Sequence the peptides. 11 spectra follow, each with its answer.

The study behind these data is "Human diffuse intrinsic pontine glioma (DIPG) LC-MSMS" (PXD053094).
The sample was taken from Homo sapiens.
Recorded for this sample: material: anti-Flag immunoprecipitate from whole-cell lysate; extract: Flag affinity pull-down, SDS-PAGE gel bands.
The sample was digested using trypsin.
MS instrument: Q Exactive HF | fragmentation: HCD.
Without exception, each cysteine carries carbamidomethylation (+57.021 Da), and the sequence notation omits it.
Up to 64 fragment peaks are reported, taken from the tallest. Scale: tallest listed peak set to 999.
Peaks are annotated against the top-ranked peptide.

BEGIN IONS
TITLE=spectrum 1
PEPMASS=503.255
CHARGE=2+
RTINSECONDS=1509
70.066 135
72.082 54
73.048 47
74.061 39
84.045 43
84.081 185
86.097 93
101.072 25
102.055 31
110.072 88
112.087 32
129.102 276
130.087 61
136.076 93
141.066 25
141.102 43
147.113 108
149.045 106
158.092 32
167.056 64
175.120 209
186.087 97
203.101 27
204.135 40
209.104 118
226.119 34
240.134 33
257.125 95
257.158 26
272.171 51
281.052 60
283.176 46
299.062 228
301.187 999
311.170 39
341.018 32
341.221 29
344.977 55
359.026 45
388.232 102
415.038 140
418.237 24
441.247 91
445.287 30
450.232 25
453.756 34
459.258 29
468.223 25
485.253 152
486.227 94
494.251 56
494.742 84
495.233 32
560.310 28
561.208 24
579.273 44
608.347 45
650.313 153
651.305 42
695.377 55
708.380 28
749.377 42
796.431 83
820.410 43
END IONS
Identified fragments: 72.082 = immonium V, 74.061 = immonium T, 84.045 = immonium E-H2O, 102.055 = immonium E, 112.087 = immonium R-NH3, 158.092 = a2, 175.120 = y1, 186.087 = b2, 257.125 = b3, 494.251 = precursor-H2O^2+, 494.742 = precursor-NH3^2+, 579.273 = y5, 650.313 = y6, 749.377 = y7, 820.410 = y8
Plausible peptides: {"ANAVASSTER": "confident, 99%"}
Backbone bonds with an ion: 5 of 9
Protein's organism: Homo sapiens

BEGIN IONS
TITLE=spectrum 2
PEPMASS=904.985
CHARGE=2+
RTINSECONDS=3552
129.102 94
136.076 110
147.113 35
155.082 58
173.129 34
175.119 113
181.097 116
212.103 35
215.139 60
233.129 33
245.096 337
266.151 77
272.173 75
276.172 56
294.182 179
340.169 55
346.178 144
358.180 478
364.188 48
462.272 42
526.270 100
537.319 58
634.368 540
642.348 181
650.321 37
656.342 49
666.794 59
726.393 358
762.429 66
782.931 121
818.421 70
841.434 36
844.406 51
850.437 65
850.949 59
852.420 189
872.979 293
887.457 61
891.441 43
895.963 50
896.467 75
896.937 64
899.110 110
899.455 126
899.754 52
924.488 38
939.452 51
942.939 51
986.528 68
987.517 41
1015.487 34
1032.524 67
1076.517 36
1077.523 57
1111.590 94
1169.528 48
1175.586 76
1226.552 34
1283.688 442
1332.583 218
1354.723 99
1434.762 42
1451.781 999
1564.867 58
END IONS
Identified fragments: 175.119 = y1, 181.097 = b2-CH4SO, 245.096 = b2, 266.151 = int. PAP, 272.173 = y2, 294.182 = b3-CH4SO, 340.169 = b3-H2O, 358.180 = b3, 462.272 = b5-CH4SO, 526.270 = b5, 537.319 = y5, 634.368 = y6, 642.348 = y12^2+, 726.393 = y14^2+, 762.429 = y7, 782.931 = y15^2+, 872.979 = precursor-CH4SO^2+, 896.467 = precursor-NH3^2+, 986.528 = y9, 1111.590 = b11-CH4SO, 1175.586 = b11, 1283.688 = y12, 1354.723 = y13, 1434.762 = y14-NH3, 1451.781 = y14, 1564.867 = y15
Plausible peptides: {"M[+15.9949]PLPAPSLSHQPPPAPR": "confident, 99%"}
Backbone bonds with an ion: 10 of 16
Protein's organism: Homo sapiens

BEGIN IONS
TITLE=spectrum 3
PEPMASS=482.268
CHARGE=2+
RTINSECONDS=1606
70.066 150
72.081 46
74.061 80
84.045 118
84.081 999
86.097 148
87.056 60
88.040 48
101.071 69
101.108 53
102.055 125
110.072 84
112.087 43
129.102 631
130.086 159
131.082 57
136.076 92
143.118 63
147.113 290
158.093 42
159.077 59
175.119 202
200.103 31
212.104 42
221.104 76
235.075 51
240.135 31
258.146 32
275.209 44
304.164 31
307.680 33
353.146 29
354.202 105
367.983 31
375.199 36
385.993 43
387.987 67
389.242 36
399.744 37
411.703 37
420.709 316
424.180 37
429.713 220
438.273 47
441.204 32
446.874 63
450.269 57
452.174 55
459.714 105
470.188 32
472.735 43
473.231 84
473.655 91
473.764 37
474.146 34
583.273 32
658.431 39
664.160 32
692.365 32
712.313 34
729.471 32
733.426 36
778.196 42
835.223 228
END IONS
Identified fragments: 84.045 = immonium Q-NH3, 84.081 = immonium K-NH3, 86.097 = immonium L/I, 101.071 = immonium Q, 101.108 = immonium K, 129.102 = y1-H2O, 130.086 = y1-NH3, 147.113 = y1, 235.075 = b2, 275.209 = y2, 399.744 = y8-H2O^2+, 450.269 = precursor-CH4SO^2+, 658.431 = y6, 729.471 = y7
Plausible peptides: {"M[+15.9949]SAAQALKK": "probable, 90%"}
Backbone bonds with an ion: 4 of 8
Protein's organism: Homo sapiens

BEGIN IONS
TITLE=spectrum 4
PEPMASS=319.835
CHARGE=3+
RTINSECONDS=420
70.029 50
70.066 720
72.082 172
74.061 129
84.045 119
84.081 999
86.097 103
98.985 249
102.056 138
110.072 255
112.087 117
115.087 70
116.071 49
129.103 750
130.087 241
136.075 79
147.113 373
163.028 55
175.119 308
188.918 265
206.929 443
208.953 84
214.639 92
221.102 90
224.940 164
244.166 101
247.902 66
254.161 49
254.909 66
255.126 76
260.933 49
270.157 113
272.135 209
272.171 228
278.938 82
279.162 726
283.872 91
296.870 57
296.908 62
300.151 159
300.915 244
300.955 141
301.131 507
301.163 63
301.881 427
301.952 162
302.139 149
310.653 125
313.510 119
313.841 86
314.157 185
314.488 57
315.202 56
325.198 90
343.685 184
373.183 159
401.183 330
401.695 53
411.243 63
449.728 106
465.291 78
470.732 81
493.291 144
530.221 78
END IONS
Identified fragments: 70.066 = immonium P, 84.045 = immonium E-H2O, 102.056 = immonium E, 112.087 = immonium R-NH3, 175.119 = y1, 214.639 = y3^2+, 254.161 = y2-H2O, 270.157 = y4-H2O^2+, 272.135 = b2, 272.171 = y2, 279.162 = y4^2+, 314.157 = precursor-NH3^3+, 343.685 = y5^2+, 373.183 = a3, 401.183 = b3, 411.243 = y3-NH3, 530.221 = b4
Plausible peptides: {"RDEERPR": "confident, 99%"}
Backbone bonds with an ion: 5 of 6
Protein's organism: Homo sapiens

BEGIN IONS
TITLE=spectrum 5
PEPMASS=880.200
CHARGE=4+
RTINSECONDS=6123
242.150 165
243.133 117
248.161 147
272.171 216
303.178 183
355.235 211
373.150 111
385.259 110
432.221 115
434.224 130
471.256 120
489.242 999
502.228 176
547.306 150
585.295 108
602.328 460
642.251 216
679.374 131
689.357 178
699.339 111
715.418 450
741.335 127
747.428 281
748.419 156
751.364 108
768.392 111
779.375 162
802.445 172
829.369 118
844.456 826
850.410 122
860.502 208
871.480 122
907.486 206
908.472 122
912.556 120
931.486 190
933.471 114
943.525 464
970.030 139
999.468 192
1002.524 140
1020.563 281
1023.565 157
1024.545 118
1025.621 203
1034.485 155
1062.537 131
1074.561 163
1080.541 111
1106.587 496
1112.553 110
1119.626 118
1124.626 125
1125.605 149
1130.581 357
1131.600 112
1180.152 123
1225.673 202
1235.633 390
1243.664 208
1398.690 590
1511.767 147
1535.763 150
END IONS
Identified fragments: 248.161 = y2, 355.235 = b3, 434.224 = y4, 547.306 = y5, 747.428 = y7, 860.502 = y8, 943.525 = b9, 1023.565 = y9, 1124.626 = y10, 1225.673 = y11, 1511.767 = b14-H2O
Plausible peptides: {"ILQIDSSVSFNTSHGSFPEVFTTYISLLADTK": "probable, 90%"}
Backbone bonds with an ion: 10 of 31
Protein's organism: Homo sapiens

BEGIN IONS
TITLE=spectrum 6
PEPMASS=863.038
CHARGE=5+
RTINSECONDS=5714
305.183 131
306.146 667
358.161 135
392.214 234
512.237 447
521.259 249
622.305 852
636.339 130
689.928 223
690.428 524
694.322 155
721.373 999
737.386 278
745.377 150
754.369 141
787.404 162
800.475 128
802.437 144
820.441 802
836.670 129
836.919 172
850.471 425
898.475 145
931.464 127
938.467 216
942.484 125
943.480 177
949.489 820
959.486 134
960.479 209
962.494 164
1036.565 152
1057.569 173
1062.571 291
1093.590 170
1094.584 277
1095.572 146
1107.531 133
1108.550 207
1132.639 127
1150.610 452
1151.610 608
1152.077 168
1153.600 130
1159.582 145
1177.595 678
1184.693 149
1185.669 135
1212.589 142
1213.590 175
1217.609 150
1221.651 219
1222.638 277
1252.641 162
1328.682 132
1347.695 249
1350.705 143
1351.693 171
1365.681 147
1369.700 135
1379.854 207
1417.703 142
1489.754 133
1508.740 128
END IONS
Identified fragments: 305.183 = y3, 306.146 = b3, 358.161 = int. DLE, 392.214 = y4, 512.237 = int. PEGID, 521.259 = y5, 622.305 = y6, 694.322 = b7, 721.373 = y7, 787.404 = y15^2+, 802.437 = y8-H2O, 820.441 = y8, 931.464 = y25^3+, 949.489 = y9, 1062.571 = y10, 1159.582 = y11-H2O, 1177.595 = y11, 1347.695 = y13
Plausible peptides: {"SFAMSAVITEGVKPTLSELEKFEDQPEGIDLEVVTESTGK": "probable, 90%"}
Backbone bonds with an ion: 14 of 39
Protein's organism: Homo sapiens

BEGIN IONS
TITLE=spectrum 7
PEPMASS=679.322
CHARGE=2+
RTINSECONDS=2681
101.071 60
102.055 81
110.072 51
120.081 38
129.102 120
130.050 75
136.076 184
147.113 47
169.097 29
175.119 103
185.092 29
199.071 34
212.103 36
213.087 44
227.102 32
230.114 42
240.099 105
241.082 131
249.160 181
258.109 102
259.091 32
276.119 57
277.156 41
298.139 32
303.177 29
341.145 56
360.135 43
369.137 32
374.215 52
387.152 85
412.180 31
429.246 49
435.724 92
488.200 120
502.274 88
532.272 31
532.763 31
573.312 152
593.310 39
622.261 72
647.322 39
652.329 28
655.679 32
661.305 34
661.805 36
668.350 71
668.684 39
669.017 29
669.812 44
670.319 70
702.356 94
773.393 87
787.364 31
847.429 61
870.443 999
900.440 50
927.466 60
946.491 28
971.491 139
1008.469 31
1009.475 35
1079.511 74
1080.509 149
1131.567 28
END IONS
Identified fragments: 101.071 = immonium Q, 102.055 = a1, 130.050 = b1, 169.097 = int. PA, 175.119 = y1, 212.103 = int. QT-H2O, 230.114 = int. QT, 240.099 = int. EQ-H2O, 241.082 = b2-H2O, 258.109 = int. EQ, 259.091 = b2, 298.139 = int. PAE, 303.177 = y3, 369.137 = b3-H2O, 374.215 = y4, 387.152 = b3, 435.724 = y10^2+, 488.200 = b4, 502.274 = y6, 573.312 = y7, 670.319 = precursor-H2O^2+, 702.356 = y8, 773.393 = y9, 870.443 = y10, 971.491 = y11
Plausible peptides: {"[+42.0106]-SEQTPAEAGAAGAR": "confident, 99%"}
Backbone bonds with an ion: 11 of 13
Protein's organism: Homo sapiens

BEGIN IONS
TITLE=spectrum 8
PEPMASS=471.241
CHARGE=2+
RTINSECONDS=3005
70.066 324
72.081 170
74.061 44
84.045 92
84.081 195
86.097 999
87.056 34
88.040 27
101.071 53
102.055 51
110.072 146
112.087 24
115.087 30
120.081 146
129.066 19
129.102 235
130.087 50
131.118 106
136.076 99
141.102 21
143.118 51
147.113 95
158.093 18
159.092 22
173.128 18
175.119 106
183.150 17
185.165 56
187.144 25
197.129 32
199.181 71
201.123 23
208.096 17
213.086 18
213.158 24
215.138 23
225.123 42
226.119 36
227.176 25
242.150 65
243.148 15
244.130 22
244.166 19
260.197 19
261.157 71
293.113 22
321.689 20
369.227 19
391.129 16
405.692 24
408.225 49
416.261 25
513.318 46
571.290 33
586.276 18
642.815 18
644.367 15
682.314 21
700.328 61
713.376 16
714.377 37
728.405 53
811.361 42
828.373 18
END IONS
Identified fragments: 84.045 = immonium E-H2O, 84.081 = immonium K-NH3, 86.097 = immonium L/I, 87.056 = immonium N, 101.071 = immonium Q, 102.055 = immonium E, 120.081 = immonium F, 129.102 = y1-H2O, 130.087 = y1-NH3, 136.076 = immonium Y, 147.113 = y1, 225.123 = b2-NH3, 242.150 = b2, 243.148 = y2-H2O, 244.130 = y2-NH3, 261.157 = y2, 293.113 = int. EY, 405.692 = y6-H2O^2+, 408.225 = y3, 571.290 = y4, 682.314 = y5-H2O, 700.328 = y5, 811.361 = y6-NH3
Plausible peptides: {"LQEYFNK": "confident, 99%"}
Backbone bonds with an ion: 5 of 6
Protein's organism: Homo sapiens

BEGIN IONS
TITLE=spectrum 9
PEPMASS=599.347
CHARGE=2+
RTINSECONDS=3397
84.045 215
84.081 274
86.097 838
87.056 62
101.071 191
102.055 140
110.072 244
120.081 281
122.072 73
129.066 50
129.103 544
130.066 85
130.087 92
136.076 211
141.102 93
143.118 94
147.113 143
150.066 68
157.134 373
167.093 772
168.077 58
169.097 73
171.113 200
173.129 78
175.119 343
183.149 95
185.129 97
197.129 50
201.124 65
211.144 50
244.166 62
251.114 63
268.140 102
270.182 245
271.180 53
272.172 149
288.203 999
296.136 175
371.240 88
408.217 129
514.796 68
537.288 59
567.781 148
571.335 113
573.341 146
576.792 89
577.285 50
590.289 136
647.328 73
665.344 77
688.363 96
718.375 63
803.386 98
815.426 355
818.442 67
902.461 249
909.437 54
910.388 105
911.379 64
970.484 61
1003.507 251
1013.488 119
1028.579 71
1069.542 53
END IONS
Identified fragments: 84.081 = immonium K-NH3, 86.097 = immonium L/I, 129.103 = y1-H2O, 130.087 = y1-NH3, 143.118 = a2, 147.113 = y1, 171.113 = b2, 244.166 = y2, 270.182 = b3, 408.217 = y9^2+, 718.375 = y8, 815.426 = y9
Plausible peptides: {"AVVLPGGTATSPK": "confident, 99%"}
Backbone bonds with an ion: 6 of 12
Protein's organism: Homo sapiens

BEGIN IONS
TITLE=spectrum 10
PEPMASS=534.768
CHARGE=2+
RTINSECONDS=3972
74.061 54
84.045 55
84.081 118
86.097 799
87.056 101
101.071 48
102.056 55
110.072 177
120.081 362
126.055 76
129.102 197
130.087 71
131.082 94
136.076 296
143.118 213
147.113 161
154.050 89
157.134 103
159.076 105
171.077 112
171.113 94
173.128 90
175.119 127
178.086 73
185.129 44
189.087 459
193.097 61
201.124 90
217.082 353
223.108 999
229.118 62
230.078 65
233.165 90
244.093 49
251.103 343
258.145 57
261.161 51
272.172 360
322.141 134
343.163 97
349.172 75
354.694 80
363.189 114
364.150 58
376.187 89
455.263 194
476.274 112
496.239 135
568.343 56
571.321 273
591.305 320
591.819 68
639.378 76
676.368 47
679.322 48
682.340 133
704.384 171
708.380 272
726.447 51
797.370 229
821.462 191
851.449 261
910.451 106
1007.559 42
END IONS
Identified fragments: 84.081 = immonium K-NH3, 86.097 = immonium L/I, 120.081 = immonium F, 129.102 = y1-H2O, 130.087 = y1-NH3, 131.082 = a2, 147.113 = y1, 159.076 = b2, 349.172 = y3, 496.239 = y4, 682.340 = y6, 797.370 = y7, 910.451 = y8
Plausible peptides: {"ASLDSVFSDK": "probable, 95%"}
Backbone bonds with an ion: 6 of 9
Protein's organism: Homo sapiens
Apparently also in the isolation window: SEFIDLSEK (2+), giving 217.082 = b2, 363.189 = y3, 364.150 = b3, 476.274 = y4, 704.384 = y6, 851.449 = y7

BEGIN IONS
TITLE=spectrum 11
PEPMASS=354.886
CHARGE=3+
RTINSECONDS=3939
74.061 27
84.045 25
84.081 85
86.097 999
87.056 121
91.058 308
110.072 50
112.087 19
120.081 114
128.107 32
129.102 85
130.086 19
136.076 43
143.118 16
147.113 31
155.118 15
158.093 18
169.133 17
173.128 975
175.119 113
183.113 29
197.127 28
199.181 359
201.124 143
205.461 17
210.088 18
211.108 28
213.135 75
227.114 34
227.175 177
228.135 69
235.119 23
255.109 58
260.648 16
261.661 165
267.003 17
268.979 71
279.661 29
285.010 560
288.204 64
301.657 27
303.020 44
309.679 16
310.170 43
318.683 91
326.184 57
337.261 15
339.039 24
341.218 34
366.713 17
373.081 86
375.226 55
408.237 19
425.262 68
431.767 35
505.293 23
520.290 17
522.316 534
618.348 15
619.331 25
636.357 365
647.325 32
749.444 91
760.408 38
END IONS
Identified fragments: 86.097 = immonium L/I, 87.056 = immonium N, 110.072 = immonium H, 112.087 = immonium R-NH3, 158.093 = y1-NH3, 173.128 = a2, 175.119 = y1, 183.113 = b2-H2O, 199.181 = int. LL-CO, 201.124 = b2, 213.135 = y3^2+, 227.175 = int. LL, 228.135 = int. LN, 235.119 = int. PH, 261.661 = y4^2+, 288.204 = y2, 310.170 = y5-NH3^2+, 318.683 = y5^2+, 341.218 = int. LLN, 366.713 = y6-NH3^2+, 375.226 = y6^2+, 408.237 = y3-NH3, 425.262 = y3, 431.767 = y7^2+, 505.293 = y4-NH3, 522.316 = y4, 619.331 = y5-NH3, 636.357 = y5, 749.444 = y6
Plausible peptides: {"SLLLNPHLR": "confident, 99%"}
Backbone bonds with an ion: 7 of 8
Protein's organism: Homo sapiens